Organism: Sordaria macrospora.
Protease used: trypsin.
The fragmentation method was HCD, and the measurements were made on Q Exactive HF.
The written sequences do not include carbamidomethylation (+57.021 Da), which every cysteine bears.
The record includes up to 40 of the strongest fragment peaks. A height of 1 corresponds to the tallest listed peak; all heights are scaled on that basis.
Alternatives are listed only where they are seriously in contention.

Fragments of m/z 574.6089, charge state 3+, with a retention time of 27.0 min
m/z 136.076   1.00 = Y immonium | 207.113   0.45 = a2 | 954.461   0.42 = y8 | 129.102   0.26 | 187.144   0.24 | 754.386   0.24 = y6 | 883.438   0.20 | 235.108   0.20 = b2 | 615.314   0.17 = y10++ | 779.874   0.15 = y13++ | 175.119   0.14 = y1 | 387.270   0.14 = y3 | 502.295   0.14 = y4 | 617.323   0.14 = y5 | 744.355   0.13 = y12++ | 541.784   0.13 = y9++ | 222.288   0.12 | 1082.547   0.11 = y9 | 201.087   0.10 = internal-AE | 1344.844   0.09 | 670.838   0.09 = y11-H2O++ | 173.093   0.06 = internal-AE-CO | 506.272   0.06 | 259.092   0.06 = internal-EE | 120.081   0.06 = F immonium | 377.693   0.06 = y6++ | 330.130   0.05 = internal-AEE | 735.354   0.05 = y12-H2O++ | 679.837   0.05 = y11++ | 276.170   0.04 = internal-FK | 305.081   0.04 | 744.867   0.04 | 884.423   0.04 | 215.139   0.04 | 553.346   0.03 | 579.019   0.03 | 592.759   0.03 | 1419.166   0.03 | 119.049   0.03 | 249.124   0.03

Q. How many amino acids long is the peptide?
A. It has 14 residues.

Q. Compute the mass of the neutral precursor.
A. 1720.805 Da. Working: subtract the proton mass 1.00728 from the m/z, then multiply by 3.

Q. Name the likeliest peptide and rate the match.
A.
1) YAEEFKAEHDDLVR (secure, 99%)